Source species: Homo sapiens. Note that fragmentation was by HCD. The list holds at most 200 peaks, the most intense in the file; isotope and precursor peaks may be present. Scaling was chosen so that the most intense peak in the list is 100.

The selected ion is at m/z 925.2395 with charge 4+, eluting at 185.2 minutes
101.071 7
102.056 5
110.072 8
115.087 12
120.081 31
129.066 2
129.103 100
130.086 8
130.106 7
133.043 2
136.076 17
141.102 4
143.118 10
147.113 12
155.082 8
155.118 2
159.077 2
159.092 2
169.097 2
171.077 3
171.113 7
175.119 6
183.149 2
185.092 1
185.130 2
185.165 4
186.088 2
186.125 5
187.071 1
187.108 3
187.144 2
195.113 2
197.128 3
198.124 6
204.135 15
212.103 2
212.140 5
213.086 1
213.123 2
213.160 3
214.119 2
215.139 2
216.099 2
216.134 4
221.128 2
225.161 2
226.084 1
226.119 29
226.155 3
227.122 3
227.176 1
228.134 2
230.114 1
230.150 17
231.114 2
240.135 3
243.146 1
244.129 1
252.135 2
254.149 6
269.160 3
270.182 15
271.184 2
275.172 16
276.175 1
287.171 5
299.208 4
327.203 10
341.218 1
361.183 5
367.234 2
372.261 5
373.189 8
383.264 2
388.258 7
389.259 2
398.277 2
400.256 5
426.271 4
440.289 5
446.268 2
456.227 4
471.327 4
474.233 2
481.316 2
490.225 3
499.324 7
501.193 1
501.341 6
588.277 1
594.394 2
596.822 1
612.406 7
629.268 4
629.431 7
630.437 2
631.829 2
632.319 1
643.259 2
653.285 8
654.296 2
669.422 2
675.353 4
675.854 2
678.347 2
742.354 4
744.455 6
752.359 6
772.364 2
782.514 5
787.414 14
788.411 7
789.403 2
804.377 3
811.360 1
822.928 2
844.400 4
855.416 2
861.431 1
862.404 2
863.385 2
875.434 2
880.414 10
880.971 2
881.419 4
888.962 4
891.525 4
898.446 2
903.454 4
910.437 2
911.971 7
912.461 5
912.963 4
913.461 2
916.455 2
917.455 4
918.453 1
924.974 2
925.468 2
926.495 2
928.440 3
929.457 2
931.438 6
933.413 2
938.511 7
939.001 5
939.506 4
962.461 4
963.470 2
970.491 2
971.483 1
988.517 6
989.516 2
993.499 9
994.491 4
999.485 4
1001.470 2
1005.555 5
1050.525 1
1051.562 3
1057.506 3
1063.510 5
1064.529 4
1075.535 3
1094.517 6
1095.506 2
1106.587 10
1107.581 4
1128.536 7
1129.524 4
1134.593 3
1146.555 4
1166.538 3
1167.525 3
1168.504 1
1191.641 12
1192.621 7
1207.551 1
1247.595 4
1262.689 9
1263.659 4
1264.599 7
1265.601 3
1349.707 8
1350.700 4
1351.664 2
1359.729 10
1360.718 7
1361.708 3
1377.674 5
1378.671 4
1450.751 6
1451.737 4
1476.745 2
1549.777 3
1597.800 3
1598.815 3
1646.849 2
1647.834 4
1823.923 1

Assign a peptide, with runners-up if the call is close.
TKGLVLGIYSKEKEDDVPQFTSAGENFDKLLAGK [0.99]

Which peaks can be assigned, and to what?
147.113 is y1, 204.135 is y2, 275.172 is y3, 388.258 is y4, 501.341 is y5, 629.431 is y6, 744.455 is y7, 891.525 is y8, 446.268 is y8++, 1005.555 is y9, 1191.641 is y11, 1262.689 is y12, 631.829 is y12++, 1349.707 is y13, 675.353 is y13++, 1450.751 is y14, 1597.800 is y15, 911.971 is y17++, 230.150 is b2, 287.171 is b3, 400.256 is b4, 499.324 is b5, 612.406 is b6, 669.422 is b7, 782.514 is b8, 888.962 is b16++, 938.511 is b17++, 898.446 is b25+++, 129.103 is y1-H2O, 130.086 is y1-NH3, 186.125 is y2-H2O, 187.108 is y2-NH3, 903.454 is y17-NH3++, 212.140 is b2-H2O, 213.123 is b2-NH3, 269.160 is b3-H2O, 481.316 is b5-H2O, 594.394 is b6-H2O, 1646.849 is b30-H2O++, 372.261 is a4, 471.327 is a5, 216.099 is internal SAG, 270.182 is internal GLV, 299.208 is internal KGL, 373.189 is internal PQF, 383.264 is internal GLVL, 398.277 is internal KGLV, 474.233 is internal PQFT, 101.071 is imm(Q), 102.056 is imm(E), 120.081 is imm(F), 136.076 is imm(Y), 130.106 is y1-H2O isotope, 271.184 is internal GLV isotope, 276.175 is y3 isotope, 389.259 is y4 isotope, 630.437 is y6 isotope, 675.854 is y13++ isotope, 1350.700 is y13 isotope, 1598.815 is y15 isotope

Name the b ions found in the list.
b2, b3, b4, b5, b6, b7, b8, b16, b17 and b25.

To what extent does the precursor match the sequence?
The expected m/z is 925.2385, making the error +1.0 ppm.

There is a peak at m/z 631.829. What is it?
That peak, m/z 631.829, is y12++: the last 12 residues (AGENFDKLLAGK), charge 2+.